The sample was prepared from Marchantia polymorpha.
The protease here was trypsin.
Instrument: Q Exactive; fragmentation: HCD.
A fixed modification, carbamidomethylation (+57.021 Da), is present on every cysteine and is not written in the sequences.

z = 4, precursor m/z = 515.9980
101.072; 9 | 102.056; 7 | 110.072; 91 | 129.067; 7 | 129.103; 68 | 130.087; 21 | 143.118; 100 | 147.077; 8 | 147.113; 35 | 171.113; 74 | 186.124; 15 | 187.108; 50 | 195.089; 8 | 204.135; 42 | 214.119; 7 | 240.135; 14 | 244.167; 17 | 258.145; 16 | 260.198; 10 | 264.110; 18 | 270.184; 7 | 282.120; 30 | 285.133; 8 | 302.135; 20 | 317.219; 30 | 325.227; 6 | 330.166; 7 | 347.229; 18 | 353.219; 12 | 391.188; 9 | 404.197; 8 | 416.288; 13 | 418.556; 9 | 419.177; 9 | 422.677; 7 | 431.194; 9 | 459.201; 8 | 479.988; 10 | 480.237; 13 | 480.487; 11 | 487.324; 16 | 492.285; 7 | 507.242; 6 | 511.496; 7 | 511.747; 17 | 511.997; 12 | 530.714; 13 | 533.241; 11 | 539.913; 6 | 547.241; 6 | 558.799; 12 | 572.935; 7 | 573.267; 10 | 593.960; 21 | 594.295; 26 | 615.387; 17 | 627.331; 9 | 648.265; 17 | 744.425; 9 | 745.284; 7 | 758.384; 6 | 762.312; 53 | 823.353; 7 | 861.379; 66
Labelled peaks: 101.072 [internal-GA-CO] | 102.056 [imm. E] | 110.072 [imm. H] | 129.067 [internal-GA] | 129.103 [y1-H2O] | 130.087 [y1-NH3] | 143.118 [internal-AV-CO] | 147.113 [y1] | 171.113 [internal-AV] | 186.124 [y2-H2O] | 187.108 [y2-NH3] | 195.089 [internal-GH] | 204.135 [y2] | 240.135 [internal-EK-H2O] | 244.167 [y5²⁺] | 258.145 [internal-EK] | 264.110 [b3-H2O] | 270.184 [internal-VLG] | 282.120 [b3] | 317.219 [y3] | 391.188 [a4] | 416.288 [y4] | 418.556 [y12³⁺] | 419.177 [b4] | 479.988 [y19⁴⁺] | 480.237 [y19⁴⁺ isotope] | 480.487 [y19⁴⁺ 2nd isotope] | 487.324 [y5] | 492.285 [y10-H2O²⁺] | 511.496 [precursor-H2O⁴⁺] | 511.747 [precursor-NH3⁴⁺] | 511.997 [precursor-NH3⁴⁺ isotope] | 530.714 [b11²⁺] | 547.241 [b6] | 558.799 [y11²⁺] | 593.960 [y18³⁺] | 594.295 [y18³⁺ isotope] | 615.387 [y7] | 627.331 [y12²⁺] | 744.425 [y8] | 823.353 [b17²⁺]
Shortlist:
  SGHHGASSSHDEKEGAAVLGK	almost certain
Mods: none
Intensity explained: 74%
Backbone bonds with an ion: 14 of 20
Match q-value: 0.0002